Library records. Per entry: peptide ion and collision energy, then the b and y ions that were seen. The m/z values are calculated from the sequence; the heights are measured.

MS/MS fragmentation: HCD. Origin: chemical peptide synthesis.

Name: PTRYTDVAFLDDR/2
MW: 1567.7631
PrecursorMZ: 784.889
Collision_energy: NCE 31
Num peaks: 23
175.119 45 y1
199.108 2 b2
290.146 100 y2
355.209 9 b3
405.173 4 y3
452.730 2 b8(2+)
518.257 4 y4
518.272 4 b4
619.320 1 b5
665.325 4 y5
685.839 3 y11(2+)
734.347 47 b6
736.362 10 y6
833.415 4 b7
835.431 38 y7
904.452 9 b8
950.458 4 y8
1051.505 12 y9
1051.521 12 b9
1164.605 4 b10
1214.569 10 y10
1279.632 58 b11
1394.659 23 b12

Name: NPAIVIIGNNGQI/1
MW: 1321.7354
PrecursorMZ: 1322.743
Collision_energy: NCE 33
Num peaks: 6
212.103 50 b2
283.140 56 b3
396.224 90 b4
495.293 100 b5
608.377 45 b6
715.373 11 y7

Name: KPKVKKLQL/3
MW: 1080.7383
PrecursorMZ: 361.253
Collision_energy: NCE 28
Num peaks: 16
132.102 12 y1
226.155 16 b2
227.163 2 b4(2+)
260.160 2 y2
354.250 1 b3
364.755 1 y6(2+)
373.245 1 y3
428.803 10 y7(2+)
453.318 5 b4
475.829 3 b8(2+)
477.329 100 y8(2+)
501.340 5 y4
581.413 4 b5
629.434 9 y5
728.503 18 y6
856.598 5 y7

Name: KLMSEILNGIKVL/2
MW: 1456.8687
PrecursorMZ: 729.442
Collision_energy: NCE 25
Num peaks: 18
132.102 9 y1
231.170 9 y2
242.186 10 b2
359.265 16 y3
373.227 7 b3
460.259 6 b4
493.771 4 b9(2+)
529.371 6 y5
589.301 8 b5
614.360 4 b11(2+)
643.414 6 y6
663.894 100 b12(2+)
702.385 14 b6
815.470 11 b7
929.512 6 b8
986.534 6 b9
1099.618 35 b10
1216.697 11 y11